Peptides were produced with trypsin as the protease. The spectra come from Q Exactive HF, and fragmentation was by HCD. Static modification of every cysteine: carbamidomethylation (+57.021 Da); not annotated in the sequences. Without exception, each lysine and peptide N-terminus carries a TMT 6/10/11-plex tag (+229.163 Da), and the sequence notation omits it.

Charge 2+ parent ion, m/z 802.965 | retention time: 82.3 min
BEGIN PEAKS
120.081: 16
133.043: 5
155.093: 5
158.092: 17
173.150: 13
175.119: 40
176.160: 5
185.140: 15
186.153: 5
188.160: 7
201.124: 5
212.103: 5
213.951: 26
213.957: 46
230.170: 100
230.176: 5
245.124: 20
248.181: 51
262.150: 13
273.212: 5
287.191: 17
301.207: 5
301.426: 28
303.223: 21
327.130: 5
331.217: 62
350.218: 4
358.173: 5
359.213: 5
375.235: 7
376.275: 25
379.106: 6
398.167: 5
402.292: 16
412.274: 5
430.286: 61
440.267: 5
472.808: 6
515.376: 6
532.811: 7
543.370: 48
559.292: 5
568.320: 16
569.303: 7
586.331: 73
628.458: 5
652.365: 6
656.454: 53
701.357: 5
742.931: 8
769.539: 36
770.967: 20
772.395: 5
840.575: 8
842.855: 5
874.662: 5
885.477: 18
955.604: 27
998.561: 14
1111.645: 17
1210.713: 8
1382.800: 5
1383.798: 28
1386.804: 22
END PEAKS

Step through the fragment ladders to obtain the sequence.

The neutral mass is 1603.915 Da for the 2+ precursor at m/z 802.965.

y ladder, starting at 19.018 for water plus a proton, read from the C-terminus:
y1 175.119: +156.101 = R
y2 262.150: +87.031 = S
y3 375.235: +113.085 = L/I
MH+ - last y ion: 1229.69 = an open gap

We read the b series from the N-terminus, starting from a proton (1.007):
b1 331.217: +330.210 = T with the terminal +229.16
b2 430.286: +99.069 = V
b3 543.370: +113.084 = L/I
b4 656.454: +113.084 = L/I
b5 769.539: +113.085 = L/I
b6 840.575: +71.036 = A
b7 955.604: +115.029 = D

Given the precursor mass, the b ion at 955.604 and the y ion at 375.235 break bonds that are 275.09 apart: maybe M(+15.99) + Q; order not shown

What the steps support is TVLLLAD[gap 275.09]LSR; they leave the rest open. L = Leu or Ile.

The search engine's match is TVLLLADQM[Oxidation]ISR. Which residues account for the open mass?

The gap of 275.09 is QM[Oxidation], calculated 275.094.
Whole peptide: calculated 1603.917 Da, measured 1603.915.

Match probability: 0.99
Peak identities: 230.170 is cleaved tag, 586.331 is y_5-CH4SO, 331.217 is b_1, 430.286 is b_2, 656.454 is b_4, 543.370 is b_3, 175.119 is y_1, 769.539 is b_5, 955.604 is b_7, 303.223 is a_1, 770.967 is precursor-CH4SO++, 245.124 is y_2-NH3, 885.477 is y_8-CH4SO, 1111.645 is y_10-CH4SO, 158.092 is y_1-NH3, 402.292 is a_2, 998.561 is y_9-CH4SO, 262.150 is y_2, 840.575 is b_6, 1210.713 is y_11-CH4SO, 375.235 is y_3, 515.376 is a_3, 772.395 is y_7-CH4SO, 701.357 is y_6-CH4SO, 628.458 is a_4, 412.274 is b_2-H2O